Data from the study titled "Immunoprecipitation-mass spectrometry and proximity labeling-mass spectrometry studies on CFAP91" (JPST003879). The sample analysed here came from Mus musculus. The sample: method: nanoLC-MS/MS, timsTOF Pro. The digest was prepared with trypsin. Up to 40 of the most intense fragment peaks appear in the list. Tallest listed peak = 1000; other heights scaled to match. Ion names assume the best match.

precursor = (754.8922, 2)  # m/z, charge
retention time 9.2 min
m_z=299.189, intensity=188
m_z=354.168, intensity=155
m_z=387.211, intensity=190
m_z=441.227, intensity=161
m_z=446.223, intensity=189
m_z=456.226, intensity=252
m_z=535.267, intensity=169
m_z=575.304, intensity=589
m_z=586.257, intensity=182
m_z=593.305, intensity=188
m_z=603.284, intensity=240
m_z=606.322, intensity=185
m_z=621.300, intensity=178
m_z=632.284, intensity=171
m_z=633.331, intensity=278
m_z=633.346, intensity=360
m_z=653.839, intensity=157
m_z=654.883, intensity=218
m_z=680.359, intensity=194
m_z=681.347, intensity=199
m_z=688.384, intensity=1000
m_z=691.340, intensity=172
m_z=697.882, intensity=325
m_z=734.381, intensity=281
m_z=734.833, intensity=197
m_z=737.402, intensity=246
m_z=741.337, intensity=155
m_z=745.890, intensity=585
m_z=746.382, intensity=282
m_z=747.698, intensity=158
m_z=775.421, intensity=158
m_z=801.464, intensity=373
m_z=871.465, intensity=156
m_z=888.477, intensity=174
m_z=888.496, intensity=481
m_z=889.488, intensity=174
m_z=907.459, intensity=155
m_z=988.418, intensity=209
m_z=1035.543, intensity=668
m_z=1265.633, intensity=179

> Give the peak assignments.
575.304 → y5
688.384 → y6
801.464 → y7
888.496 → y8
1035.543 → y9
1265.633 → y11
633.331 → y11(2+)
621.300 → b5
871.465 → y8-NH3
603.284 → b5-H2O
745.890 → precursor-H2O(2+)
746.382 → precursor-NH3(2+)

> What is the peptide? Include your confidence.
{"DKTEFSIIHYAGK": "firm"}

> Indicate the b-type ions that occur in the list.
b5.